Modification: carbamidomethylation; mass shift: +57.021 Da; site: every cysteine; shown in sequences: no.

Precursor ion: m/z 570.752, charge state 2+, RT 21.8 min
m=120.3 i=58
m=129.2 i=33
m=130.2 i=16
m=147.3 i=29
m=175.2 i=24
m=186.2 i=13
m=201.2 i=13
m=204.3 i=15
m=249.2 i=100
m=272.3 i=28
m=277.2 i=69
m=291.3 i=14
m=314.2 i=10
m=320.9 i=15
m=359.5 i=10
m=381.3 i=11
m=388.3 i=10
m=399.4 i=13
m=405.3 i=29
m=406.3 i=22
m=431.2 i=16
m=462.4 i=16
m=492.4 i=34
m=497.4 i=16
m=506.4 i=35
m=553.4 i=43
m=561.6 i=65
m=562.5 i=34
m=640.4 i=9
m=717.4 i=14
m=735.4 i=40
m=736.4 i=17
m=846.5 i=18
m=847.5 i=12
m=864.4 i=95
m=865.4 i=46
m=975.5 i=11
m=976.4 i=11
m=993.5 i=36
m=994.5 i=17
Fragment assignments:
y1 147.3
y2 204.3
y3 291.3
y4 405.3
y6 735.4
y7 864.4
y8 993.5
y8²⁺ 497.4
b2 277.2
b5 736.4
b8 994.5
y1-H2O 129.2
y2-H2O 186.2
y6-H2O 717.4
y7-H2O 846.5
y8-H2O 975.5
a2 249.2
b3-H2O or y4-NH3 388.3
parent-H2O²⁺ 561.6
y7+i 865.4
Best candidate: FEEW[+15.9949]QNSGK, 0.75; something unlisted, 0.25

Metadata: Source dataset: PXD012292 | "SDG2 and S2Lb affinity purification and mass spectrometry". The sample under study is from Arabidopsis thaliana. Affinity purification-mass spectrometry was used to identify proteins interacting with the Arabidopsis histone H3K4 methyltransferase SDG2 and the COMPASS-like subunit S2Lb. Immunoprecipitates from myc-SDG2 and S2Lb-GFP expressing seedlings were compared with wild-type seedling controls across biological replicates. Protease for the digest: trypsin. MS instrument: Orbitrap Fusion. Fragments were measured at unit resolution, so match them within 0.5 m/z.